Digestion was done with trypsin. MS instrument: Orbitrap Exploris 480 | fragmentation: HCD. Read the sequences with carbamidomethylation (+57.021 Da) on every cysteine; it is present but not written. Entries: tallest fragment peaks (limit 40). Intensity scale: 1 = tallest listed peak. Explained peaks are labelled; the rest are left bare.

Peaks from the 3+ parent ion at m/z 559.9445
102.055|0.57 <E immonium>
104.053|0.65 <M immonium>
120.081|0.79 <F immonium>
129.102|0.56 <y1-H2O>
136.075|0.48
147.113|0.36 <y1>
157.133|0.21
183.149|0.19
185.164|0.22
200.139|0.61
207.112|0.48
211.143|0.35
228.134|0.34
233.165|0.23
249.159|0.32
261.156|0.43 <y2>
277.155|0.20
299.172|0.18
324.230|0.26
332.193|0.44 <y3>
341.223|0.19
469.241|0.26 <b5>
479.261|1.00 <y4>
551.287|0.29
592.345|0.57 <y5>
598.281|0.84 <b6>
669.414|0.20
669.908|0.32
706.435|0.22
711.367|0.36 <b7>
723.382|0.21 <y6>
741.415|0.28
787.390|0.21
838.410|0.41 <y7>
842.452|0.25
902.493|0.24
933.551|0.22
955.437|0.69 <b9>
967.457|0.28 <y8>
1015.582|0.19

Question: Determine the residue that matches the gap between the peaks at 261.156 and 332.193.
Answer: The gap amounts to 71.037; the matching residue is alanine (A) at residue mass 71.037.

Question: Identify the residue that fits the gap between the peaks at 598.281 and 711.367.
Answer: Peak-to-peak difference 113.086; matches leucine or isoleucine (L/I), residue mass 113.084.

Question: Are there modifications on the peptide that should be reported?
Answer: Nope.

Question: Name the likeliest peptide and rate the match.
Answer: {"APTAQEIEDMLFANK": "99%"}

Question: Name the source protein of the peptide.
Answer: Bifunctional purine biosynthesis protein PurH (purH, A0A139KVE4, Bacteroides intestinalis), residues 386 to 400.